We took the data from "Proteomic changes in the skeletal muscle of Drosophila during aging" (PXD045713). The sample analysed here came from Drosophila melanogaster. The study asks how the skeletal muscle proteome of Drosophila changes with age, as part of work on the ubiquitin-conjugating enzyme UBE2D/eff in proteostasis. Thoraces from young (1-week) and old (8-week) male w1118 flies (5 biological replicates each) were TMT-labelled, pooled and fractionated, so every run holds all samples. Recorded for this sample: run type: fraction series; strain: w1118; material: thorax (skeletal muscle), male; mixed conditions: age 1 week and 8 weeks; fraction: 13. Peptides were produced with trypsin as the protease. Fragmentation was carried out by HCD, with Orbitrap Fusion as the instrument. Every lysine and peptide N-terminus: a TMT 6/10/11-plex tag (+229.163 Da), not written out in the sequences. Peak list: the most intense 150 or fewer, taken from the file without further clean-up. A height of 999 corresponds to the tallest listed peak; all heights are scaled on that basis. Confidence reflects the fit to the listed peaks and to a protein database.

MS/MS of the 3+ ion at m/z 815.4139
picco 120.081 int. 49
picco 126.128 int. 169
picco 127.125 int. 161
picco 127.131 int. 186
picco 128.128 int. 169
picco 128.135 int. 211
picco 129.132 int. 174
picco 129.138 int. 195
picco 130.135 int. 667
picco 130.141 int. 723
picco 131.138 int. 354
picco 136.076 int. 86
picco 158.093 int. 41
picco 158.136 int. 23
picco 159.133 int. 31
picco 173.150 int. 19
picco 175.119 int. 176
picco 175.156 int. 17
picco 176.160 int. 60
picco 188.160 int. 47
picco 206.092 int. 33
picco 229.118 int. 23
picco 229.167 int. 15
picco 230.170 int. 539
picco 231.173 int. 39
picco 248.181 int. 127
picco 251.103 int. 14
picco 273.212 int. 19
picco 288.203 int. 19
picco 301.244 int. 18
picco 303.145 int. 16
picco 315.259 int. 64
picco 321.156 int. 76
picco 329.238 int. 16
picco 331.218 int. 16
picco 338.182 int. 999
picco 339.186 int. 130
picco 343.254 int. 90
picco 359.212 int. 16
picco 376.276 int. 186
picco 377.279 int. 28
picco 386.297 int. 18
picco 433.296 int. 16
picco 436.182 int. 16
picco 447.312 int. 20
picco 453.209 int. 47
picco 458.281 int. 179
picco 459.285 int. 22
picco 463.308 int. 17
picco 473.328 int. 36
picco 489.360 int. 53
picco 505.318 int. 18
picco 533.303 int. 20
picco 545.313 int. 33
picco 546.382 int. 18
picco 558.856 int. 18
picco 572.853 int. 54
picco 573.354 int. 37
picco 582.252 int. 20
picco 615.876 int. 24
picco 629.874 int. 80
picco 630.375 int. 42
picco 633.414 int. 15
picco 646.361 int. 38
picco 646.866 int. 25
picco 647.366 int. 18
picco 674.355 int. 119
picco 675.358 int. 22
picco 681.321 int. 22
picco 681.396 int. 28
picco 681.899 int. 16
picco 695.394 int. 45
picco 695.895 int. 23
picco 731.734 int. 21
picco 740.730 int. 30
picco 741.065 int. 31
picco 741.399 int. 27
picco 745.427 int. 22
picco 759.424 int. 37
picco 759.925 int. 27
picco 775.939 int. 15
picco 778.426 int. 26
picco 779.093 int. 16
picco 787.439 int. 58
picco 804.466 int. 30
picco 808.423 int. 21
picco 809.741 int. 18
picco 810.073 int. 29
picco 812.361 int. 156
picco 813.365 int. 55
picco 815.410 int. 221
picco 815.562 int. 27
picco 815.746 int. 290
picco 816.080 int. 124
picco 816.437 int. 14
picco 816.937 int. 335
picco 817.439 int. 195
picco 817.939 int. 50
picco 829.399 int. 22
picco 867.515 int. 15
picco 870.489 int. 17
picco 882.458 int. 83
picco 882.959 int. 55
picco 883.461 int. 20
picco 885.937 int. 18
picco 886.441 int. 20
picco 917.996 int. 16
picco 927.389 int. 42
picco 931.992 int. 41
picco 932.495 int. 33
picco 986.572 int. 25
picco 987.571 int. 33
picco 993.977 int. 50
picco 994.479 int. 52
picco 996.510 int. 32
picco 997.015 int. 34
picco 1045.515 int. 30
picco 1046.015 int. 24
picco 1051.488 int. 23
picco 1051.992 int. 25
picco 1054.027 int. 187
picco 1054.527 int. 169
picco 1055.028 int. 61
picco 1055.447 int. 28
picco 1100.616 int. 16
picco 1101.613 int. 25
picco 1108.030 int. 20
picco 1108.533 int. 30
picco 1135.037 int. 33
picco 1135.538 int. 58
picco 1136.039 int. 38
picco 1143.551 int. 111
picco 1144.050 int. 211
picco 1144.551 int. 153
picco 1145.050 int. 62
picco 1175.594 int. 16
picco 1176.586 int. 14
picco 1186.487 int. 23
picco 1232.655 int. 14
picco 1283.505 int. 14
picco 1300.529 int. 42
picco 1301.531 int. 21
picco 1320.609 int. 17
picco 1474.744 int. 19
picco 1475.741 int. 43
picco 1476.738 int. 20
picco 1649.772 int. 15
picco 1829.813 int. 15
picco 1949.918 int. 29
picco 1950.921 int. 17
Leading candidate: LDSELKNMQDMVEDYR (near certain, 99%)
Formula: C98[13C]8H172N24[15N]2O35S2; Precursor mass error: +2.9 ppm; Matched intensity: 73%; Species: Homo sapiens
Interpreted peaks: [(126.128, "tag reporter"), (127.125, "tag reporter"), (127.131, "tag reporter"), (128.128, "tag reporter"), (128.135, "tag reporter"), (129.132, "tag reporter"), (129.138, "tag reporter"), (130.135, "tag reporter"), (130.141, "tag reporter"), (131.138, "tag reporter"), (136.076, "Y immonium"), (158.093, "y1-NH3"), (175.119, "y1"), (229.118, "int. VE"), (230.170, "intact tag"), (231.173, "intact tag M+1"), (315.259, "a1"), (321.156, "y2-NH3"), (338.182, "y2"), (339.186, "y2 M+1"), (343.254, "b1"), (436.182, "y3-NH3"), (453.209, "y3"), (458.281, "b2"), (459.285, "b2 M+1"), (545.313, "b3"), (572.853, "b6 2+"), (573.354, "b6 2+ M+1"), (582.252, "y4"), (629.874, "b7 2+"), (630.375, "b7 2+ M+1"), (646.361, "a4"), (647.366, "a4 M+1"), (674.355, "b4"), (675.358, "b4 M+1"), (681.321, "y5"), (695.394, "b8 2+"), (695.895, "b8 2+ M+1"), (759.424, "b9 2+"), (759.925, "b9 2+ M+1"), (787.439, "b5"), (808.423, "b10-NH3 2+"), (809.741, "precursor-NH3 3+"), (810.073, "precursor-NH3 3+ M+1"), (812.361, "y6"), (813.365, "y6 M+1"), (815.410, "precursor 3+"), (815.746, "precursor 3+ M+1"), (816.080, "precursor 3+ M+2"), (829.399, "y11 2+"), (882.458, "b11 2+"), (882.959, "b11 2+ M+1"), (883.461, "b11 2+ M+2"), (885.937, "y12 2+"), (886.441, "y12 2+ M+1"), (927.389, "y7"), (931.992, "b12 2+"), (932.495, "b12 2+ M+1"), (993.977, "y14 2+"), (994.479, "y14 2+ M+1"), (996.510, "b13 2+"), (997.015, "b13 2+ M+1"), (1045.515, "b14-NH3 2+"), (1046.015, "b14-NH3 2+ M+1"), (1051.488, "y15 2+"), (1051.992, "y15 2+ M+1"), (1054.027, "b14 2+"), (1054.527, "b14 2+ M+1"), (1055.028, "b14 2+ M+2"), (1055.447, "y8"), (1186.487, "y9"), (1283.505, "y10-NH3"), (1300.529, "y10"), (1301.531, "y10 M+1")]